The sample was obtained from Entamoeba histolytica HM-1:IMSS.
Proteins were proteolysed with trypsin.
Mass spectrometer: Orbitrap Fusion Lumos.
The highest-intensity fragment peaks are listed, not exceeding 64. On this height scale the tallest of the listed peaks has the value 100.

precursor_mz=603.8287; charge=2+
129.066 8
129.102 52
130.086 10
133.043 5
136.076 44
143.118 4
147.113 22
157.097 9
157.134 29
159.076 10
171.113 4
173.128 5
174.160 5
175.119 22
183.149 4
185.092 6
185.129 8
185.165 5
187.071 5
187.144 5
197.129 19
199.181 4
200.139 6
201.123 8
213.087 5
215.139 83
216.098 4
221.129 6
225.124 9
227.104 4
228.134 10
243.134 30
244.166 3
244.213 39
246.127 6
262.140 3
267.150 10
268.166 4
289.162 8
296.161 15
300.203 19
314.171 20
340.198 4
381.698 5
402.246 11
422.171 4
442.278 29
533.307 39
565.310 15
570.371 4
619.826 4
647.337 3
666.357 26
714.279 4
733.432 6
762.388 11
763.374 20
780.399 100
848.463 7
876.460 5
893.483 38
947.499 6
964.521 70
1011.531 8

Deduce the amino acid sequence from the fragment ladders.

The neutral mass of the precursor (m/z 603.8287, 2+) is 1205.643 Da.

For the y series, read from the C-terminus and start from water plus a proton (19.018):
y1 175.119: +156.101 = R
y2 289.162: +114.043 = N
y3 402.246: +113.084 = L/I
y4 565.310: +163.064 = Y
y5 666.357: +101.047 = T
y6 780.399: +114.042 = N
y7 893.483: +113.084 = L/I
y8 964.521: +71.038 = A
Beyond the last y ion, up to the whole peptide (MH+): 242.13 = maybe E + L/I, or K + N; order not shown

Reading from the N-terminal end, the b series starts at a proton (1.007):
b2 243.134: +242.127 = maybe E + L/I, or K + N; order not shown
b3 314.171: +71.037 = A

Sequence with mass gaps: <242.127>ALNTYLNR. I and L are not distinguished.

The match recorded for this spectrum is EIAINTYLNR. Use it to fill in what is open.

EI weighs 242.127, for the gap of 242.127.
The whole peptide comes to 1205.640 Da, against 1205.643 measured.

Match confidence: very high, 99%
Annotated peaks:
imm Y	136.076
IA-CO internal	157.134
y(1)	175.119
IA internal	185.129
IN-CO internal	200.139
a(2)	215.139
NT internal	216.098
b(2)-H2O	225.124
IN internal	228.134
b(2)	243.134
y(2)	289.162
b(3)-H2O	296.161
b(3)	314.171
y(6)-H2O^2+	381.698
y(3)	402.246
y(4)	565.310
y(5)	666.357
y(6)-H2O	762.388
y(6)-NH3	763.374
y(6)	780.399
y(7)-NH3	876.460
y(7)	893.483
y(8)-NH3	947.499
y(8)	964.521
Further peaks fit a co-eluting peptide: SPEM[+15.9949]INLYDYKPIGR, charge 3, m/z 604.64; its peaks: b(2) 185.092, y(4) 442.278, y(5) 570.371, y(6) 733.432, y(7) 848.463, y(8) 1011.531